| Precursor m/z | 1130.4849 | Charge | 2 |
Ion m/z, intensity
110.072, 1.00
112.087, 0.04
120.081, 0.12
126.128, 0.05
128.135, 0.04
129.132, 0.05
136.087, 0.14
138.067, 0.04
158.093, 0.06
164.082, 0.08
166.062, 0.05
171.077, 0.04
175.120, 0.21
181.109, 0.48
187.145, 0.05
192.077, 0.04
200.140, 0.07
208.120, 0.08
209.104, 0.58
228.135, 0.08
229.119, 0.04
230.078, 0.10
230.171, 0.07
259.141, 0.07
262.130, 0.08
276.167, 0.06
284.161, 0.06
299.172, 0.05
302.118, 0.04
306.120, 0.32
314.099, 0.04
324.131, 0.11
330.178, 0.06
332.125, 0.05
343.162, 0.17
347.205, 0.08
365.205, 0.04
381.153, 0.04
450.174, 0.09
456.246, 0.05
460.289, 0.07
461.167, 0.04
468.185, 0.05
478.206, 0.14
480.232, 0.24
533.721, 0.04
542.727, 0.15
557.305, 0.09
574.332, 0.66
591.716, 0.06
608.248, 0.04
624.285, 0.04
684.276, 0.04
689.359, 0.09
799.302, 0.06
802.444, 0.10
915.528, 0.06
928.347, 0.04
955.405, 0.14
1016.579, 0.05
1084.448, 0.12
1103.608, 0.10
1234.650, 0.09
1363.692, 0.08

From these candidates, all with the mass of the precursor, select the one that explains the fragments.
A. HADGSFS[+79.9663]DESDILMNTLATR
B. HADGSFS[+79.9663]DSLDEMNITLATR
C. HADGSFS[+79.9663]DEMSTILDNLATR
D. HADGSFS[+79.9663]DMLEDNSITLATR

Select C (HADGSFS[+79.9663]DEMSTILDNLATR). The counts of b and y ions that match are 11 for A, 9 for B, 16 for C and 9 for D.

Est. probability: 0.90
Also possible: HADGS[+79.9663]FSDEMSTILDNLATR (confidence 0.10)
Identified fragments (best match): 110.07 -> immonium H; 112.09 -> immonium R-NH3; 120.08 -> immonium F; 158.09 -> y_1-NH3; 175.12 -> y_1; 181.11 -> a_2; 200.14 -> NL-CO internal; 209.10 -> b_2; 228.14 -> NL internal; 229.12 -> LD internal; 230.08 -> DN internal; 259.14 -> y_2-NH3; 276.17 -> y_2; 299.17 -> NLA internal; 306.12 -> b_3-H2O; 324.13 -> b_3; 330.18 -> y_3-NH3; 343.16 -> LDN internal; 347.21 -> y_3; 381.15 -> b_4; 450.17 -> b_5-H2O; 456.25 -> ILDN internal; 460.29 -> y_4; 468.19 -> b_5; 557.31 -> y_5-NH3; 574.33 -> y_5; 684.28 -> b_7-H3PO4; 689.36 -> y_6; 799.30 -> b_8-H3PO4; 802.44 -> y_7; 915.53 -> y_8; 928.35 -> b_9-H3PO4; 1016.58 -> y_9; 1103.61 -> y_10; 1234.65 -> y_11; 1363.69 -> y_12